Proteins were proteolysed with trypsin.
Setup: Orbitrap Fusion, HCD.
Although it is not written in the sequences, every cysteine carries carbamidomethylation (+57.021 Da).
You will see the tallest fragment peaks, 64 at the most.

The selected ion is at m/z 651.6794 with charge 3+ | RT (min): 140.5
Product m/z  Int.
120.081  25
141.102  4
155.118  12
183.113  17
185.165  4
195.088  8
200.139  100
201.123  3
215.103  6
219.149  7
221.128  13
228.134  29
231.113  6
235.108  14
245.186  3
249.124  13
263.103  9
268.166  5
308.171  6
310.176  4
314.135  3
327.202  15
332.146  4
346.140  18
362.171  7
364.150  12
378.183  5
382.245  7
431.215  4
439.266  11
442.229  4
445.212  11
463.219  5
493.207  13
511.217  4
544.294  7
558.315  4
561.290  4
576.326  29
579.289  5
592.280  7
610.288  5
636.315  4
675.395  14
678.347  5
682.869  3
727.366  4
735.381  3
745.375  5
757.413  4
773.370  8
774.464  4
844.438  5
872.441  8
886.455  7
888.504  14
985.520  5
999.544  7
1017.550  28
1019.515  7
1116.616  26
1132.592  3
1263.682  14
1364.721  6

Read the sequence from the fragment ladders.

Taking the precursor at m/z 651.6794 with its charge of 3+, we get a neutral mass of 1952.016 Da.

From a start of water plus a proton (19.018), the y ions read from the C-terminal end:
y2 245.186: +226.168 = a mass that would fit L/I + L/I
y3 382.245: +137.059 = H
y4 439.266: +57.021 = G
y5 576.326: +137.060 = H
y6 675.395: +99.069 = V
y7 774.464: +99.069 = V
y8 888.504: +114.040 = N
y9 1017.550: +129.046 = E
y10 1116.616: +99.066 = V
y11 1263.682: +147.066 = F
y12 1364.721: +101.039 = T
Last y -> MH+ (whole peptide): 588.30 = a gap, left open

Take a proton (1.007) as the start and read the b series from the N-terminus:
b2 228.134: +227.127 = a gap that may be A + R, or L/I + N, or Q + V (this step gives no order)
b3 327.202: +99.068 = V
b4 442.229: +115.027 = D

From b 442.229, y 1364.721 and the neutral mass: 147.08 = F

These singly charged ions give only part of the sequence: <227.127>VDFTFVENVVHGH<226.168>.

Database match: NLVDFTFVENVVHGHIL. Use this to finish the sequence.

227.127: NL, 227.127 by calculation
226.168: IL, 226.168 by calculation
Calculated mass 1952.016 Da; observed 1952.016 Da.

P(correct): 99%
Marked peaks:
y2+: 245.186
y3+: 382.245
y4+: 439.266
y5+: 576.326
y6+: 675.395
y7+: 774.464
y8+: 888.504
y9+: 1017.550
y10+: 1116.616
y11+: 1263.682
y12+: 1364.721
y12++: 682.869
b2+: 228.134
b3+: 327.202
b4+: 442.229
y9-H2O+: 999.544
b3-NH3+: 310.176
a2+: 200.139
int HG: 195.088
int VD: 215.103
int FT-CO: 221.128
int FT-H2O: 231.113
int DF-CO: 235.108
int FT: 249.124
int DF: 263.103
int GHI: 308.171
int HGH: 332.146
int DFT-H2O: 346.140
int VDF: 362.171
int DFT: 364.150
int VHGH: 431.215
int VDFT: 463.219
int DFTF: 511.217
imm(F): 120.081